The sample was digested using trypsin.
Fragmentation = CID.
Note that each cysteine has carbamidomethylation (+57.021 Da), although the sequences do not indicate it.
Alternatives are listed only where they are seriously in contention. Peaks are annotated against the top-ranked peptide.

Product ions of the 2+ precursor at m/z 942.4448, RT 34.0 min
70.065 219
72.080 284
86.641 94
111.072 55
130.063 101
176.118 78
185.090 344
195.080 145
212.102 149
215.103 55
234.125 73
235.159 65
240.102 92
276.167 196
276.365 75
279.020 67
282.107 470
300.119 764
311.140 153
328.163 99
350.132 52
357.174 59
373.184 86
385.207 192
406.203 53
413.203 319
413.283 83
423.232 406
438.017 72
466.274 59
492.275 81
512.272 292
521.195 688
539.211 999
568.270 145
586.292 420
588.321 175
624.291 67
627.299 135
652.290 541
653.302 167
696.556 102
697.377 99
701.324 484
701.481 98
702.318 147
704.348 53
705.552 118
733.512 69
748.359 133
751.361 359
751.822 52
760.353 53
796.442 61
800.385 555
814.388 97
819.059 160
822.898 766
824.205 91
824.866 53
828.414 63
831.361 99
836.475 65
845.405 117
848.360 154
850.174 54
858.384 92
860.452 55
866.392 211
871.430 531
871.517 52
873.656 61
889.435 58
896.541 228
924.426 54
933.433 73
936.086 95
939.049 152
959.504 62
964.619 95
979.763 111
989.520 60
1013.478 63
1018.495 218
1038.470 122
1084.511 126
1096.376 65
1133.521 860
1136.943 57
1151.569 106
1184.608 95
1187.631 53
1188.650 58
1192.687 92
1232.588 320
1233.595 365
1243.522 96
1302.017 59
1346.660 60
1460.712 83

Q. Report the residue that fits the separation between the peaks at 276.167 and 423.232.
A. A gap of 147.065 fits phenylalanine (F), residue mass 147.068.

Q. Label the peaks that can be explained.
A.
mz,ion
276.17,y_2
423.23,y_3
586.29,y_4
701.32,y_5
800.39,y_6
871.43,y_7
1018.50,y_8
1133.52,y_9
1232.59,y_10
1460.71,y_12
822.90,y_14 2+
240.10,b_2
539.21,b_5
652.29,b_6
751.36,b_7
866.39,b_8
1084.51,b_10
406.20,y_3-NH3
814.39,y_14-NH3 2+
521.20,b_5-H2O
212.10,a_2
933.43,precursor-H2O 2+
185.09,int(PS)
215.10,int(VD)
282.11,int(PSD-H2O)
300.12,int(PSD)
311.14,int(YF)
413.20,int(PSDL)
512.27,int(PSDLV)
627.30,int(PSDLVD)
70.07,Imm-P
72.08,Imm-V
1233.60,y_10 iso1

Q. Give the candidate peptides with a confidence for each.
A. [Gln->pyro-Glu]-QQPSDLVDFAVDYFTR
Probability correct: 99%
Lower-ranked matches: none close

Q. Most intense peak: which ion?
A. m/z 539.211, ion b_5, the first 5 residues (QQPSD), charge 1+.

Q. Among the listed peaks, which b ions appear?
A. b2, b5, b6, b7, b8 and b10.

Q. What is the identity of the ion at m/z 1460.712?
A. The peak at m/z 1460.712 belongs to y_12, i.e. the last 12 residues (DLVDFAVDYFTR), charge 1+.

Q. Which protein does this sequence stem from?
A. cAMP-dependent protein kinase type II-alpha regulatory subunit (PRKAR2A, A0A3Q2GUY5), residues 24 to 39.